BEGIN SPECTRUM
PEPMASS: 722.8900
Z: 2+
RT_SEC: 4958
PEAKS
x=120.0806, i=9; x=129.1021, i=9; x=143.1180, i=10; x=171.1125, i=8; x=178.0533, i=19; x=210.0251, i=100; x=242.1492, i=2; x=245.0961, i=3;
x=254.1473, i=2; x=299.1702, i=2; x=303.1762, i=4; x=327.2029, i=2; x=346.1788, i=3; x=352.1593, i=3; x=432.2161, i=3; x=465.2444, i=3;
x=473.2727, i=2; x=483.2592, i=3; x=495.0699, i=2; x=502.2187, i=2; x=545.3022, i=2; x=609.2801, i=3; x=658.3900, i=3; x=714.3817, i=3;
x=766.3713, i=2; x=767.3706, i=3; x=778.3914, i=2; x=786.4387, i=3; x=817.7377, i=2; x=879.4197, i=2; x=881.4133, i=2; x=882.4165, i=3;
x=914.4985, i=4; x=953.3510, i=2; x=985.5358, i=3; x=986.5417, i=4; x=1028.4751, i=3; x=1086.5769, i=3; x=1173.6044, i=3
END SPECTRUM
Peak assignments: 303.1762 is y(2) +QR; 432.2161 is y(3) +E; 545.3022 is y(4) +L; 658.3900 is y(5) +L; 786.4387 is y(6) +Q; 914.4985 is y(7) +Q; 985.5358 is y(8) +A; 1086.5769 is y(9) +T; 1173.6044 is y(10) +S; 171.1125 is b(2) +IG; 254.1473 is b(3)-H2O; 143.1180 is a(2); 714.3817 is prec-NH3++; 986.5417 is y(8) M+1
Sequence: IGTSTAQQLLEQR
Certainty: 99%
Precursor mass error: -1.9 ppm
Matched intensity: 22%
Cleavages seen: 10 of 12
Organism: Caenorhabditis elegans
Neutral mass: 1443.765 Da
Residues whose order the peaks leave open: I1-G2, Q12-R13

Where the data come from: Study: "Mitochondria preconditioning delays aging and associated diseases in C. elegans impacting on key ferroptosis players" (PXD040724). Source species: Caenorhabditis elegans. Sample conditions: material: whole worms; extract: tryptic digest of worm lysate. Protease: trypsin. MS/MS acquired on Q Exactive.